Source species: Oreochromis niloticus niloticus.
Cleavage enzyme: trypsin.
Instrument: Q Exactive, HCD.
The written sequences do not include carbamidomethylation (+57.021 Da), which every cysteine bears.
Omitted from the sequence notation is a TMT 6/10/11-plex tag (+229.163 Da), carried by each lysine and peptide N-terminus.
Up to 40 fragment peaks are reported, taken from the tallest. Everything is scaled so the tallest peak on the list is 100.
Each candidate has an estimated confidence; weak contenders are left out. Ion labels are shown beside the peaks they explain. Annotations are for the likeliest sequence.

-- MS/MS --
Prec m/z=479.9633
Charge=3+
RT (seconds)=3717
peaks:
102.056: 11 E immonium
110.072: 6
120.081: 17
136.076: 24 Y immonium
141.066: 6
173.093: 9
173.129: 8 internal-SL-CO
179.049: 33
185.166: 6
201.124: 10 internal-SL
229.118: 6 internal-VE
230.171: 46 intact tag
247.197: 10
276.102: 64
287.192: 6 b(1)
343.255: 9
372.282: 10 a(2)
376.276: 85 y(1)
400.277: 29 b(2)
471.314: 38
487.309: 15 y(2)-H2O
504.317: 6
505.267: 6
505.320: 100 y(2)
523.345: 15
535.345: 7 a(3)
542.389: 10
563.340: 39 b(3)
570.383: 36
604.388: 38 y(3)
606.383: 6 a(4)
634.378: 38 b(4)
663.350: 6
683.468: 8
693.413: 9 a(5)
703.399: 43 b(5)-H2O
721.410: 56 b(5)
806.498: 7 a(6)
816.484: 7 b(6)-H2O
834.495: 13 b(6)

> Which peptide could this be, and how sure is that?
GLYASLVEK (confidence 0.99)

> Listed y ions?
y1, y2 and y3.

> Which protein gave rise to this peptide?
Antigen peptide transporter 1 (tap1, I3JPU7), residues 713 to 721.

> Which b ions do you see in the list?
b1, b2, b3, b4, b5 and b6.